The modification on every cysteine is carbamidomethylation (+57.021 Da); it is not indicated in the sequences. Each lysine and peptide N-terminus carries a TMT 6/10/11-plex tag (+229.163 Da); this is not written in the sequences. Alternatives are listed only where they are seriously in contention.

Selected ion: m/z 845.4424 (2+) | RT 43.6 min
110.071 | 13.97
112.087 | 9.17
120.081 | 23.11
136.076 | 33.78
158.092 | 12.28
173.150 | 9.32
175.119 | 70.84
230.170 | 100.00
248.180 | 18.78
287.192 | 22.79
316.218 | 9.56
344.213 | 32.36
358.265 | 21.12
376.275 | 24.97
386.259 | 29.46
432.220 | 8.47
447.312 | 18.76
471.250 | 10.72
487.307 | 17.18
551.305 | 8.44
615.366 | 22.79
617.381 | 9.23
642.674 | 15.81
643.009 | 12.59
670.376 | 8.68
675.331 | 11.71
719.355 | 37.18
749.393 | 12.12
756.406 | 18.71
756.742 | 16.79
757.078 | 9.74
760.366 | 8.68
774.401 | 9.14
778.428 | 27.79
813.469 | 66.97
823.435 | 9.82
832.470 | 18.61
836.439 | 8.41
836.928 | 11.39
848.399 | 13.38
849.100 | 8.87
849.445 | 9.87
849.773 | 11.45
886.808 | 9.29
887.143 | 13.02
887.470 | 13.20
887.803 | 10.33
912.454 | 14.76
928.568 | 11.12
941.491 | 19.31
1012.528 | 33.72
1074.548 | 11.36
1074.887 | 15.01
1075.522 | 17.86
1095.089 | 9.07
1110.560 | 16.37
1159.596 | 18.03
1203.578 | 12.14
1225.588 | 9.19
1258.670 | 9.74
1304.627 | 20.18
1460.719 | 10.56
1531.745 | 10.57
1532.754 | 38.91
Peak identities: 112.087 immonium R-NH3 | 120.081 immonium F | 136.076 immonium Y | 158.092 y1-NH3 | 175.119 y1 | 230.170 cleaved tag | 287.192 b1 | 358.265 a2 | 386.259 b2 | 432.220 y3 | 487.307 b3 | 615.366 b4 | 749.393 y6 | 778.428 b5 | 836.439 p-H2O²⁺ | 836.928 p-NH3²⁺ | 912.454 y7 | 941.491 b6 | 1012.528 b7 | 1075.522 y8 | 1159.596 b8 | 1203.578 y9 | 1258.670 b9 | 1304.627 y10
Top candidate: GVTQYYAFVQER
Assignment confidence: 99%
Mods: only the fixed ones | Molecular formula: C75[13C]4H117N18[15N]O22 | Calculated mass: 1688.8725 Da | Precursor error: -1.3 ppm | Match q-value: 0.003 | From protein: RNA helicase (A0A0D3L497) | Location: 230-241 | Observed mass: 1688.870 Da | Order not fixed by the main ion series: Q10-E11

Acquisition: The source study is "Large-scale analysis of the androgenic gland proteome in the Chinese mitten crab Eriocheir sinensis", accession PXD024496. Taxonomy: Eriocheir sinensis. Proteome profiling of the androgenic gland of the Chinese mitten crab, part of a genome project that combined multiple omics to study sexual development. Androgenic gland samples from three crabs were analysed with no experimental groups. Recorded for this sample: material: androgenic gland. The digest was prepared with trypsin. Instrument = Q Exactive HF; fragmentation = HCD.